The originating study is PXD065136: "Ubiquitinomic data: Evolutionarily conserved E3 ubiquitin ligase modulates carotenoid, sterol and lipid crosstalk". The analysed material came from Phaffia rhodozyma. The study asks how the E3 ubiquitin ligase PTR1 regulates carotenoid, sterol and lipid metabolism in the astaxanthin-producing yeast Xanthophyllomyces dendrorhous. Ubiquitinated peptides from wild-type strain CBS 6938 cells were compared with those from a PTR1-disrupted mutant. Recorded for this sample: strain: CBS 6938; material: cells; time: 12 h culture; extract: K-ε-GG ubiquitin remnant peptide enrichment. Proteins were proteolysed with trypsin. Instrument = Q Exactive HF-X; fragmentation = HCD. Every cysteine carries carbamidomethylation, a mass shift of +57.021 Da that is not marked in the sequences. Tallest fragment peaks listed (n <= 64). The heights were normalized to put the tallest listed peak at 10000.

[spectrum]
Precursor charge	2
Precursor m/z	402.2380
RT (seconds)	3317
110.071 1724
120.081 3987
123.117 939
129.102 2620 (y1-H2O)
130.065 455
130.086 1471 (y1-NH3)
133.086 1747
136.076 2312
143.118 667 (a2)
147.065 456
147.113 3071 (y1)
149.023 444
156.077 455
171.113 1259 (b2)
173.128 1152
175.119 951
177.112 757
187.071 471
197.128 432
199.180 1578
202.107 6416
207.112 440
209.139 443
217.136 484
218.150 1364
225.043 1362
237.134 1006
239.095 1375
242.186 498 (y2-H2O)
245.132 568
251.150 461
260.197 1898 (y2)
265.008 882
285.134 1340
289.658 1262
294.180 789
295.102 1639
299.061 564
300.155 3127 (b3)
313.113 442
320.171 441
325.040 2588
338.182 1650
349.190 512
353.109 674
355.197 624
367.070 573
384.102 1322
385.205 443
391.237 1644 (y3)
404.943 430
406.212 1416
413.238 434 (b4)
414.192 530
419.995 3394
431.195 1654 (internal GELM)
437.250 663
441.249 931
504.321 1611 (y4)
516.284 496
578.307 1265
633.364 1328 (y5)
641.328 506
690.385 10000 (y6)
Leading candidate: IGELMLK, probability 99%
Molecular formula: C36H66N8O10S
Theoretical neutral mass: 802.4623 Da
Mass error: -1.0 ppm
Intensity explained: 35%
Cleavages seen: 6 of 6
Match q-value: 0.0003
Precursor neutral mass: 802.461 Da